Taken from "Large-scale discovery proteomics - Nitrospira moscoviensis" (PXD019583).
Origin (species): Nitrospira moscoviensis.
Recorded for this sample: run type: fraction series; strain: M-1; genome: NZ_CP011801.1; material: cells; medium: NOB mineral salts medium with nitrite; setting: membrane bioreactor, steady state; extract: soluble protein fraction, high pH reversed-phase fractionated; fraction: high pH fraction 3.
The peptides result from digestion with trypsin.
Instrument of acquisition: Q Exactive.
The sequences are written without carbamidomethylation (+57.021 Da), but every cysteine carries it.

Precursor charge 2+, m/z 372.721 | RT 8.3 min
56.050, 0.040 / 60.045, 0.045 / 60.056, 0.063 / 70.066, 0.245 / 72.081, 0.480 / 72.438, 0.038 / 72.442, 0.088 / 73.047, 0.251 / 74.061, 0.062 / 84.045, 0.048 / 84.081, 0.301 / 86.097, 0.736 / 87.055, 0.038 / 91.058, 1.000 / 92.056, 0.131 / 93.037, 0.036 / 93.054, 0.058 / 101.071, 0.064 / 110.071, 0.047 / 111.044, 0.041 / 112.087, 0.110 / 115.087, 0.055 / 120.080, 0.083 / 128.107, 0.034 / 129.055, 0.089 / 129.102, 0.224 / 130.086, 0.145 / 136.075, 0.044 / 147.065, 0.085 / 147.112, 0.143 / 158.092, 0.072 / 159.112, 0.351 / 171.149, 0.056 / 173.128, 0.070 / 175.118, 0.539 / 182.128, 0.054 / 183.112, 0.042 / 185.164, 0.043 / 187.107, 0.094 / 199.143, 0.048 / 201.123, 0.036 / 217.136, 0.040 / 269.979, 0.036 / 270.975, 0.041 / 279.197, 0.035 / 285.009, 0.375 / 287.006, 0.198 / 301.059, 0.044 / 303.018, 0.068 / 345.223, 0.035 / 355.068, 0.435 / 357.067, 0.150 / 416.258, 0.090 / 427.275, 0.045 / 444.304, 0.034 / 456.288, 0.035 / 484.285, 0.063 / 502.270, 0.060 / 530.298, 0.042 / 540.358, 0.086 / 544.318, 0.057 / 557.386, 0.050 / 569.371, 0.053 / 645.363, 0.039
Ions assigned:
immonium V	72.081
immonium T	74.061
immonium Q-17	84.045
immonium L/I	86.097
immonium Q	101.071
immonium R-17	112.087
y1-17	158.092
a2	173.128
y1	175.118
b2-18	183.112
b2	201.123
y3	345.223
y4	416.258
y5	544.318
y6	645.363
Match: VTQALGR
Certainty: 99%
Elemental formula: C31H57N11O10 | Theoretical neutral mass: 743.4290 Da | Share of listed intensity explained: 30% | Source protein: RND-type efflux transporter, transmembrane pump (NITMOv2_3976, A0A0K2GHC6) | Protein positions: 604-610 | Organism: Nitrospira moscoviensis